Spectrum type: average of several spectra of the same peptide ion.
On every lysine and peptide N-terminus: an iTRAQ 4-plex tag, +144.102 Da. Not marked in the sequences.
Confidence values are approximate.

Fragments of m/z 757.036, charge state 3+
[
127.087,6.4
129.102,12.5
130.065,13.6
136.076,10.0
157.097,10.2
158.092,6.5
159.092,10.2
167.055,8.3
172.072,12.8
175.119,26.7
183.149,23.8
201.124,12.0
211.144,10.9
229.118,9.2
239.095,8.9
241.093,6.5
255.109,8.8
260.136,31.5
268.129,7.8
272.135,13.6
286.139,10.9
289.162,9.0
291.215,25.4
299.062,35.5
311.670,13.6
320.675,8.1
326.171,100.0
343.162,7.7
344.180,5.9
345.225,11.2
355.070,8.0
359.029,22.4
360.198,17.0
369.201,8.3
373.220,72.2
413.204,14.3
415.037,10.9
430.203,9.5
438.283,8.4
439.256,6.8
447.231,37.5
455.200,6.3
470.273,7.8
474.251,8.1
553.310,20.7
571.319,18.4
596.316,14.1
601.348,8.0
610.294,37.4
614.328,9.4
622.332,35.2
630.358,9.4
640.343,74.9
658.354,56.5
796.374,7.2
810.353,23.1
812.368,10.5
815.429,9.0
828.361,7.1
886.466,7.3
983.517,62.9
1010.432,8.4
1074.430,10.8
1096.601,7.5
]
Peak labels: 175.119 [y1 +R], 289.162 [y2 +N], 360.198 [y3 +A], 447.231 [y4 +S], 610.294 [y5 +Y], 812.368 [y6 +W(ox)], 1074.430 [y8 +M(ox)D], 260.136 [b1 +D], 373.220 [b2 +L], 470.273 [b3 +P], 571.319 [b4 +T], 658.354 [b5 +S], 983.517 [b8 +PID], 1096.601 [b9 +L], 158.092 [y1-NH3], 272.135 [y2-NH3], 430.203 [y4-NH3], 455.200 [y7-H2O++], 1010.432 [y8-CH4SO], 553.310 [b4-H2O], 640.343 [b5-H2O], 345.225 [a2], 630.358 [a5], 183.149 [internal LP-CO], 201.124 [internal ID-CO], 211.144 [internal LP], 229.118 [internal ID], 268.129 [internal PTS-H2O], 286.139 [internal PTS], 326.171 [internal PID], 413.204 [internal SPID], 439.256 [internal PIDL], 136.076 [imm. Y], 159.092 [imm. W]
Likeliest peptide: DLPTSPIDLVM(ox)DW(ox)YSANR 0.99
PTMs: oxidation on M11 and oxidation on W13
Elemental formula: C97[13C]3H153N24[15N]O33S
Matched intensity: 68%
Bonds covered: 14 of 17
Stretches of unproven order: P6-D8, M11-D12

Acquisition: Taxon: Plasmodium falciparum. These are HCD spectra.